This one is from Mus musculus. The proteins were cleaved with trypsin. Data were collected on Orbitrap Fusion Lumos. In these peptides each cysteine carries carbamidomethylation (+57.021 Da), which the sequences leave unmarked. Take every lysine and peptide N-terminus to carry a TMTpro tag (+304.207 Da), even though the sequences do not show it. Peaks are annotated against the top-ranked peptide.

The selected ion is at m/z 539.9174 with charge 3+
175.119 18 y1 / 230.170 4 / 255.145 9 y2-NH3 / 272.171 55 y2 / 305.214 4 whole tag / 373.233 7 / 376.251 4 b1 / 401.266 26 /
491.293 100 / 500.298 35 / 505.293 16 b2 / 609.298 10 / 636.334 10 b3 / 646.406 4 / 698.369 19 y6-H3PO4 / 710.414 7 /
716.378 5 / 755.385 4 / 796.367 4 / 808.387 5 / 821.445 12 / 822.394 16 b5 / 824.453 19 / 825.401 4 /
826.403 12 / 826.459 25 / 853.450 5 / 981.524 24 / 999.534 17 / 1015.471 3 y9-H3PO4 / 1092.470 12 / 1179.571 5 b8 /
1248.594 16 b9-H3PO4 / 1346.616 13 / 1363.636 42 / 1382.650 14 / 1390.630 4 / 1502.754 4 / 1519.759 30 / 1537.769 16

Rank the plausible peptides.
1) AEMADSNRS[Phospho]PR (near certain, 98%)

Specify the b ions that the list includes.
b1, b2, b3, b5 and b8.